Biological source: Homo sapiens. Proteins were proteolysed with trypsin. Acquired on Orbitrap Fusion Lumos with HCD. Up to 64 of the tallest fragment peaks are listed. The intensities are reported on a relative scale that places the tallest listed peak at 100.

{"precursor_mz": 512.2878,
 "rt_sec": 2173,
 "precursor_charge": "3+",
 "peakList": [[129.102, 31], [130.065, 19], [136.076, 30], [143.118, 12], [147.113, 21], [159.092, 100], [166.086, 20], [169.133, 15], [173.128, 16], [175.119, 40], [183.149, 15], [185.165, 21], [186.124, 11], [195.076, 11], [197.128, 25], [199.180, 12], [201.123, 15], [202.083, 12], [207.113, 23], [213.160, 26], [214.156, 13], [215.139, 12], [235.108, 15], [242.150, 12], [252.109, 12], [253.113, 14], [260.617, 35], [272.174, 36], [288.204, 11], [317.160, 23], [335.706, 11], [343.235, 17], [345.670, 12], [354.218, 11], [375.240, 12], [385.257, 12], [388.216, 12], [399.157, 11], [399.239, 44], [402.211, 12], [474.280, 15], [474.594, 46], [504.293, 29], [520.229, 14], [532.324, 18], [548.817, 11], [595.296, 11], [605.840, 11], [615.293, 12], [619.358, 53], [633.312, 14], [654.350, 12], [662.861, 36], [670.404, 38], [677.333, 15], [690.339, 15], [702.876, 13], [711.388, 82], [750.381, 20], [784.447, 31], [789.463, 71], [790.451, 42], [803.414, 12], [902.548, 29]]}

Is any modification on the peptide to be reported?
Yes, it carries carbamidomethylation on H5.

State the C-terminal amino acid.
R, that is, arginine.

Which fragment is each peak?
175.119 (y1) | 183.149 (a2) | 272.174 (y2) | 317.160 (b5++) | 385.257 (y3) | 402.211 (b7++) | 474.594 (y12+++) | 520.229 (internal-PNNH[Carbamidomethyl]) | 532.324 (y4) | 548.817 (y9++) | 605.840 (y10++) | 619.358 (y5) | 633.312 (b5) | 654.350 (y11-NH3++) | 662.861 (y11++) | 702.876 (y12-NH3++) | 711.388 (y12++) | 789.463 (y7) | 803.414 (b7) | 902.548 (y8)

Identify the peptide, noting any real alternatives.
{"LPNNH[Carbamidomethyl]IGISFIPR": "90%"}